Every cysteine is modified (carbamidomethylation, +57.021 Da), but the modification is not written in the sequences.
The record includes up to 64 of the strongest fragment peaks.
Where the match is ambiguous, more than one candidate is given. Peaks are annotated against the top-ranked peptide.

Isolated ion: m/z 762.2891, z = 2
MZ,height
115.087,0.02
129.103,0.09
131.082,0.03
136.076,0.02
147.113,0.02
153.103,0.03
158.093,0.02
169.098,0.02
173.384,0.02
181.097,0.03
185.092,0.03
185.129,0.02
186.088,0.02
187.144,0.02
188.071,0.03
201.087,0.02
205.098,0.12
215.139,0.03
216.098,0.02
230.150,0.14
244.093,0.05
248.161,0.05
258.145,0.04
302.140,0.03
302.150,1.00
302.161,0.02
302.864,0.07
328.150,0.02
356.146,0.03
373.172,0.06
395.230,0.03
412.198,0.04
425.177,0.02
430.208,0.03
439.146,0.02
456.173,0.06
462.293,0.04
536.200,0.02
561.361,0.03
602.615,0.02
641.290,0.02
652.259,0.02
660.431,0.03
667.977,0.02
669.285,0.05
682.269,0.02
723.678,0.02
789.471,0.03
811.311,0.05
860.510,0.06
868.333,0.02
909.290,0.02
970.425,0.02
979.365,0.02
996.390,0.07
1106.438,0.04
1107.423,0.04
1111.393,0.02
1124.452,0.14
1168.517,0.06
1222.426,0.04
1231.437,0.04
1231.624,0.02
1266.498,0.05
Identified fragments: 158.093 -> internal GQ-CO, 186.088 -> internal GQ, 205.098 -> y_1+, 216.098 -> a_2+, 244.093 -> b_2+, 302.150 -> y_2+, 356.146 -> internal PEE, 412.198 -> y_3-H2O+, 430.208 -> y_3+, 456.173 -> b_4-H3PO4+, 669.285 -> internal PEEGQQ, 682.269 -> b_6-H3PO4+, 811.311 -> b_7-H3PO4+, 868.333 -> b_8-H3PO4+, 909.290 -> b_7+, 970.425 -> y_8+, 996.390 -> b_9-H3PO4+, 1124.452 -> b_10-H3PO4+, 1222.426 -> b_10+
Putative peptide: NEET[+79.9663]PEEGQQPW
Confidence: confident
Mods: phosphorylation on T4
Elemental formula: C61H87N16O28P
Calculated monoisotopic mass: 1522.5613 Da
Precursor mass error: +1.5 ppm
Cleavages seen: 6 of 11
From protein: Ganglioside-induced differentiation-associated protein 1 (GDAP1, Q8TB36)
Organism: Homo sapiens
Termini: one end was not made by the enzyme

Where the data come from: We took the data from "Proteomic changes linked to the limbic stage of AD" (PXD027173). This sample is of Homo sapiens origin. Sample conditions: material: brain tissue, entorhinal cortex; clinical group: Alzheimer's disease (Braak stage III-IV); extract: Fe(III)-IMAC phosphopeptide enrichment. Digestion was done with trypsin. The spectra come from Q Exactive HF, and fragmentation was by HCD.